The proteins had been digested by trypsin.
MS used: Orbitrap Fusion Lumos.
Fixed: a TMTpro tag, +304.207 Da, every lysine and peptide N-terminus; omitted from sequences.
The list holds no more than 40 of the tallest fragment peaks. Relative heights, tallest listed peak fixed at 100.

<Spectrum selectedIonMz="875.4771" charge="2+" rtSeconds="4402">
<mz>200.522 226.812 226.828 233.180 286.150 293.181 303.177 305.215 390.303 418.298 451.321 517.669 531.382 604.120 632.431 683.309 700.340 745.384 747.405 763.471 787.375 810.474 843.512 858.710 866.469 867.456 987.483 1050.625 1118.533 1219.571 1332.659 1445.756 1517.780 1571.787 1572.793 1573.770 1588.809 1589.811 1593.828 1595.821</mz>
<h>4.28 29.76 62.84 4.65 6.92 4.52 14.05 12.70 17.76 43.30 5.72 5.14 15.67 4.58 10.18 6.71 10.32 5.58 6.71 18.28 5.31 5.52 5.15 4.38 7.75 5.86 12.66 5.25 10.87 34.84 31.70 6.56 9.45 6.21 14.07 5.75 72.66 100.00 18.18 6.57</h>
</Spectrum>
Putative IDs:
- LITMISSPNGEQR (confidence 65%)
- LITMLSSPNGEQR (confidence 35%)
The sequence fits with Ile and with Leu.
Measured neutral mass: 1748.940 Da
Peaks accounted for, assuming the first:
m/z 418.30: b_1+
m/z 1219.57: y_11+
m/z 1332.66: y_12+
m/z 763.47: b_4+
m/z 390.30: a_1+
m/z 531.38: b_2+
m/z 303.18: y_2+
m/z 305.22: cleaved tag
m/z 987.48: y_9+
m/z 1118.53: y_10+
m/z 700.34: y_6+
m/z 632.43: b_3+
m/z 866.47: precursor-H2O++
m/z 286.15: y_2-NH3+
m/z 683.31: y_6-NH3+
m/z 787.38: y_7+
m/z 1050.63: b_7+